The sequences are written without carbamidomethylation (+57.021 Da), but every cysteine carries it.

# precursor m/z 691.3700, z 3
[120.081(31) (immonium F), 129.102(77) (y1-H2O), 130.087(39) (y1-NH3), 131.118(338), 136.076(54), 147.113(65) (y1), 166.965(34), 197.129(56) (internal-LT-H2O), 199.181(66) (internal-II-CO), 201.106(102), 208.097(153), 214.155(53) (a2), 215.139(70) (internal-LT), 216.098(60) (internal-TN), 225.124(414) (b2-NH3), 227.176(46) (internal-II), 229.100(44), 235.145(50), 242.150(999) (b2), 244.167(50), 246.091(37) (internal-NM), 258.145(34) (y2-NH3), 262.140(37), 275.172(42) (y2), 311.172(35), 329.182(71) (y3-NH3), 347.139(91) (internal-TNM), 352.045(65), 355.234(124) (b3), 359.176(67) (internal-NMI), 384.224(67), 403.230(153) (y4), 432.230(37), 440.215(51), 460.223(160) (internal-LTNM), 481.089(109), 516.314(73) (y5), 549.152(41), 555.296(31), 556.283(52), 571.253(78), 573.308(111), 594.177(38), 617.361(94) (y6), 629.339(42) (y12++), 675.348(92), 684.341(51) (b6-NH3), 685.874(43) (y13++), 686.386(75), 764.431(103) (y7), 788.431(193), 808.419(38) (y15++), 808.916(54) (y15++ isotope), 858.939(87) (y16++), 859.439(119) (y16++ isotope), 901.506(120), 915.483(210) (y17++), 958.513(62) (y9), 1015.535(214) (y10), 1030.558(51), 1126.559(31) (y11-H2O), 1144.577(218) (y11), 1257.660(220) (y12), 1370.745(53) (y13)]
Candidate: LQLTNMIIEGGHFTLGAQK at M+1 (prob. 0.90)
Molecular formula: C92H151N25O27S | Calculated mass: 2070.0932 Da | Backbone bonds with an ion: 14 of 18 | Species: Homo sapiens | Stretches of unproven order: L1-Q2, N5-M6, G11-H12, G16-A17

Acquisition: Sampled organism(s): Homo sapiens. The proteins were cleaved with trypsin. The data were collected using HCD fragmentation.